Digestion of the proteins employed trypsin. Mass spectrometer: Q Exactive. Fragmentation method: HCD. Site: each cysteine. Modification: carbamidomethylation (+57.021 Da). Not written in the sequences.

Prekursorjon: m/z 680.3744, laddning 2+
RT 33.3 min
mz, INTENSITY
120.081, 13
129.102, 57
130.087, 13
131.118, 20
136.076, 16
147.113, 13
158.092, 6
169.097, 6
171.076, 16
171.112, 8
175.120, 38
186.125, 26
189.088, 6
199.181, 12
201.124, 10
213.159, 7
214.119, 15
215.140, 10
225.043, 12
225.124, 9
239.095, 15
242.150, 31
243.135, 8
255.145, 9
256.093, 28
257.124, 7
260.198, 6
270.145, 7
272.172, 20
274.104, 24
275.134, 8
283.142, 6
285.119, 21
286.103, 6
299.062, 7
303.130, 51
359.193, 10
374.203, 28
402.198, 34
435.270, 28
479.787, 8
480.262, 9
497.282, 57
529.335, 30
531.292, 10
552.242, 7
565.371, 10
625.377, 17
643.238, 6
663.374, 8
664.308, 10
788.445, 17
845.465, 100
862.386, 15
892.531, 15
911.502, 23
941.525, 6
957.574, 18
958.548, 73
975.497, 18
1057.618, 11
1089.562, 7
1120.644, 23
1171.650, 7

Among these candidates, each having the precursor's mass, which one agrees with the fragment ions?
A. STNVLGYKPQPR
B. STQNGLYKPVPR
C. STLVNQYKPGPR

Chosen: A (STNVLGYKPQPR). Tally of matched b and y ions: 12 for A, 4 for B and 6 for C.

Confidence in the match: 99%
Fragment assignments:
136.076	Y immonium
158.092	y1-NH3+
171.076	b2-H2O+
171.112	internal LG
175.120	y1+
186.125	internal NV-CO
189.088	b2+
213.159	internal VL
214.119	internal NV
255.145	y2-NH3+
272.172	y2+
275.134	a3+
285.119	b3-H2O+
286.103	b3-NH3+
303.130	b3+
374.203	a4+
402.198	b4+
480.262	y4-NH3+
497.282	y4+
625.377	y5+
788.445	y6+
845.465	y7+
941.525	y8-NH3+
958.548	y8+
1057.618	y9+
1171.650	y10+